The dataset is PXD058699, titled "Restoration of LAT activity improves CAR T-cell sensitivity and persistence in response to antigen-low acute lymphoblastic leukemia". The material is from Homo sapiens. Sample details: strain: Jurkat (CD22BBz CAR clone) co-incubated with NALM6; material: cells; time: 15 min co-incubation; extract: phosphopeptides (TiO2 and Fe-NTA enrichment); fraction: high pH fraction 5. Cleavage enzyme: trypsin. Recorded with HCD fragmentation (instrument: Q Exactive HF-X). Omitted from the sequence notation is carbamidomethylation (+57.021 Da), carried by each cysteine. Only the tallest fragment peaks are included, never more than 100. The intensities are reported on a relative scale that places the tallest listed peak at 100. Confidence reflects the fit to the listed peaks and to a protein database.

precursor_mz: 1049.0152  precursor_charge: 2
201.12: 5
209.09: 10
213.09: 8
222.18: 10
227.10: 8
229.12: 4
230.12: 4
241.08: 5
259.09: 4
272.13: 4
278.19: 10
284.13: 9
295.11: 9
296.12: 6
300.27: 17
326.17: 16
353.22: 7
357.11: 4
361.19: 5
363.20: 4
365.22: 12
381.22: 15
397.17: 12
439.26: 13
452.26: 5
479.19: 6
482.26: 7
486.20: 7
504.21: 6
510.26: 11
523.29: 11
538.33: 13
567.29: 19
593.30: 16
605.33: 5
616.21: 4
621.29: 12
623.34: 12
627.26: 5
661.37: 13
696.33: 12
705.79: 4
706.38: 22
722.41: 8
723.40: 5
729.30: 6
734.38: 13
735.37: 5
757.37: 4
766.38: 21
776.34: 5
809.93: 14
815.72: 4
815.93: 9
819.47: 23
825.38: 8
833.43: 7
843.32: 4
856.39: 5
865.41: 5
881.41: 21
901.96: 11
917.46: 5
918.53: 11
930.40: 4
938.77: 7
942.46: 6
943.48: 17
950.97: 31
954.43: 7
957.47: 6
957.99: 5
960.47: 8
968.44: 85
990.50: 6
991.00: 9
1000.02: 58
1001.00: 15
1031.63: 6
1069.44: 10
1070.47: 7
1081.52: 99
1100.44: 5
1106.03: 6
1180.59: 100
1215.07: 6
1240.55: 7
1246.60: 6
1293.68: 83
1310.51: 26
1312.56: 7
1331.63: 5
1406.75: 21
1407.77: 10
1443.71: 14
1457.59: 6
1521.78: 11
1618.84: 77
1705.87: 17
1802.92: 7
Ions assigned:
  278.19 y2 +PR(+6.02)
  365.22 y3 +S
  452.26 y4 +S
  523.29 y5 +A
  766.38 y7 +NE
  881.41 y8 +D
  968.44 y9 +S
  1081.52 y10 +L
  1180.59 y11 +V
  1293.68 y12 +I
  1406.75 y13 +I
  1521.78 y14 +D
  1618.84 y15 +P
  809.93 y15++
  1705.87 y16 +S
  1802.92 y17 +P
  901.96 y17++
  295.11 b2 +LT(+79.97)
  479.19 b4 +PS
  1331.63 b12
  943.48 y18-H3PO4++
  381.22 b4-H3PO4
  593.30 b6-H3PO4
  706.38 b7-H3PO4
  819.47 b8-H3PO4
  918.53 b9-H3PO4
  1031.63 b10-H3PO4
  1000.02 parent-H3PO4++
  201.12 int. LS
  213.09 int. PD
  229.12 int. DI
  272.13 int. SSP
  326.17 int. PDI
  397.17 int. PSPD
  439.26 int. PDII
  510.26 int. PSPDI
  538.33 int. PDIIV
  623.34 int. PSPDII
ID: LT(+79.97)PSPDIIVLSDNEASSPR(+6.02) [near certain]
Molecular formula: C80[13C]6H144N23O35P | Monoisotopic mass: 2096.0134 Da | Mass error: +1.2 ppm | Share of listed intensity explained: 64% | Backbone bonds with an ion: 15 of 18 | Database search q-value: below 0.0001 | Protein match: Transcriptional repressor p66-beta (GATAD2B, Q8WXI9) | Taxon: Homo sapiens | Order taken from the database: L1-T2, N13-E14, P18-R19